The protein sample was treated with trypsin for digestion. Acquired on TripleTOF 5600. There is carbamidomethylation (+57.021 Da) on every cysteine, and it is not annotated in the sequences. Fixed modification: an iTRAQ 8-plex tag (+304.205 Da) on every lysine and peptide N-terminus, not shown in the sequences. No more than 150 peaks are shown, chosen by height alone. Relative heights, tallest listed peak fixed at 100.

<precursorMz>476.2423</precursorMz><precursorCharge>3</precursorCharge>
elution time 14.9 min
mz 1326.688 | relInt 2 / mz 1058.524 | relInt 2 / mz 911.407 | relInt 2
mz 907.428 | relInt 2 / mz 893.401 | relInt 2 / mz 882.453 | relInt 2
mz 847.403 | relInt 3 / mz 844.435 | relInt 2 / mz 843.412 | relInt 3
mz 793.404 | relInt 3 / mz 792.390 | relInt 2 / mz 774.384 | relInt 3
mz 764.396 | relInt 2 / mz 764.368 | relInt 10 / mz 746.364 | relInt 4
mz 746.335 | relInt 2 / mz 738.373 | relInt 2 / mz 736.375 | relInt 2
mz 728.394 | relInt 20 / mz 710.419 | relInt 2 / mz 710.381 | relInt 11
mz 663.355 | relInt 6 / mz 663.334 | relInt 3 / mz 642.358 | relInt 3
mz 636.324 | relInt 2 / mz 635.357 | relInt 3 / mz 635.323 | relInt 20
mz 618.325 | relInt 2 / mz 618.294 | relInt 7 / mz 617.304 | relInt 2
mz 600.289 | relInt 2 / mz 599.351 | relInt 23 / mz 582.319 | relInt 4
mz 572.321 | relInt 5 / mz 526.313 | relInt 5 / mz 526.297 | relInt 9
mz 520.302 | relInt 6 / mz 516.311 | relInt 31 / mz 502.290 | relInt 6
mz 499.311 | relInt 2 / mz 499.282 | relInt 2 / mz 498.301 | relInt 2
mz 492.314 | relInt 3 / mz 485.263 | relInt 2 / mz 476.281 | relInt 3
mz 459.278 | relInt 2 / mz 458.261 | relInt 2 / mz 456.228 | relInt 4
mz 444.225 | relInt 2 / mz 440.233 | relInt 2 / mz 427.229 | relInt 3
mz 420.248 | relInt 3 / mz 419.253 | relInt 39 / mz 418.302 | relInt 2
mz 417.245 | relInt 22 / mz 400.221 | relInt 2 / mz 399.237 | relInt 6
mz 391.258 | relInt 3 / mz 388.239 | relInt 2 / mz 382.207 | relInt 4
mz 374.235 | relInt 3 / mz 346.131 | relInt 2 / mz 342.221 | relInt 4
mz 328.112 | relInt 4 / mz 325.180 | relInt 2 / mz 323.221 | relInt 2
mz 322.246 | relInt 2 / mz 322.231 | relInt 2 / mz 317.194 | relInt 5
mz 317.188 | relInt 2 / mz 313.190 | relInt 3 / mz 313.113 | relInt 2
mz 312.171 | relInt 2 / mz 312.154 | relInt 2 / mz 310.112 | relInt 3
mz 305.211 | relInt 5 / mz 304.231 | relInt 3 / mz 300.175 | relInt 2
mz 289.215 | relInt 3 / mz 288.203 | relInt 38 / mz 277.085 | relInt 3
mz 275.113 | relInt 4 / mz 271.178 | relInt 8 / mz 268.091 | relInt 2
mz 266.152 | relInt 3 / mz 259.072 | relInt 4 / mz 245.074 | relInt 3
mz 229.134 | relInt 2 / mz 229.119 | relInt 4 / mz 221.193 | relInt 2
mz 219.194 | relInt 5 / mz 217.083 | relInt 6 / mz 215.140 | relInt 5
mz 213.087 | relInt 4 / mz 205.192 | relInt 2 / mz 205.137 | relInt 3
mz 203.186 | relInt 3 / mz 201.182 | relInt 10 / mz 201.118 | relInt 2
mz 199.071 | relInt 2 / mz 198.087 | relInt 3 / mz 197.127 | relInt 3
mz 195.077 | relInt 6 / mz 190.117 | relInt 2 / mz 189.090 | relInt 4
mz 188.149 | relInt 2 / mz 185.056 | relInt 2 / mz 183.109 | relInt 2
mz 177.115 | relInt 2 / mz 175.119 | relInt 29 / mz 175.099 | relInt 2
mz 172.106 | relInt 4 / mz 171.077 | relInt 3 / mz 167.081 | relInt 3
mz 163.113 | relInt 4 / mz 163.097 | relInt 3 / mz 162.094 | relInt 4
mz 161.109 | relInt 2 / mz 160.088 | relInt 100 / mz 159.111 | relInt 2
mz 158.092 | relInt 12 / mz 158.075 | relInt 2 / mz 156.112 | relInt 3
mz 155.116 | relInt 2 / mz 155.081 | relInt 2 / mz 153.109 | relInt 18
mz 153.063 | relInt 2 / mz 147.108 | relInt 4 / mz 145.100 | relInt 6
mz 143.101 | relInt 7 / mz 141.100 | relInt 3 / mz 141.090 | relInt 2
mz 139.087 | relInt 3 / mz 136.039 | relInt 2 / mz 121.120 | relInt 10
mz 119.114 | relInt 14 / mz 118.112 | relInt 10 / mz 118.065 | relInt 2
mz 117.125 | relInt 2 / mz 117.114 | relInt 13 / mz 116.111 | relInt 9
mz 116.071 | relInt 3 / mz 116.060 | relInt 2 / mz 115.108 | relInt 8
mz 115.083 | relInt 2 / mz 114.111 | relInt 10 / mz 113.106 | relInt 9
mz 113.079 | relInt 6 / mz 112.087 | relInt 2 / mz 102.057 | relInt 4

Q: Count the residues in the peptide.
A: The peptide is 9 residues long.

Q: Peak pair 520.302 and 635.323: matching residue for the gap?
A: The residue mass of aspartate (D) is 115.027, which matches the gap of 115.021.

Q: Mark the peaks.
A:
| m/z | ion |
|---|---|
| 175.119 | y1+ |
| 288.203 | y2+ |
| 417.245 | y3+ |
| 516.311 | y4+ |
| 663.355 | y5+ |
| 792.390 | y6+ |
| 907.428 | y7+ |
| 419.253 | b1+ |
| 520.302 | b2+ |
| 635.323 | b3+ |
| 764.368 | b4+ |
| 911.407 | b5+ |
| 158.092 | y1-NH3+ |
| 271.178 | y2-NH3+ |
| 399.237 | y3-H2O+ |
| 400.221 | y3-NH3+ |
| 498.301 | y4-H2O+ |
| 499.282 | y4-NH3+ |
| 599.351 | y5-CH4SO+ |
| 728.394 | y6-CH4SO+ |
| 774.384 | y6-H2O+ |
| 502.290 | b2-H2O+ |
| 618.294 | b3-NH3+ |
| 746.364 | b4-H2O+ |
| 847.403 | b5-CH4SO+ |
| 893.401 | b5-H2O+ |
| 391.258 | a1+ |
| 492.314 | a2+ |
| 736.375 | a4+ |
| 112.087 | immonium R-NH3 |
| 305.211 | whole tag |
| 113.106 | reporter ion |
| 114.111 | reporter ion |
| 115.108 | reporter ion |
| 116.111 | reporter ion |
| 117.114 | reporter ion |
| 118.112 | reporter ion |
| 119.114 | reporter ion |
| 121.120 | reporter ion |
| 636.324 | b3+ isotope |

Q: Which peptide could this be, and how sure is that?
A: NTDEM(+15.99)VELR (99%)

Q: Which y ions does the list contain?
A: y1, y2, y3, y4, y5, y6 and y7.

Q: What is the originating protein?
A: Heterogeneous nuclear ribonucleoprotein K (Hnrnpk, P61979), residues 38 to 46.

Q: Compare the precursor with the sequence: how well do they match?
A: The theoretical value, m/z 476.2432, yields a relative error of -1.8 ppm.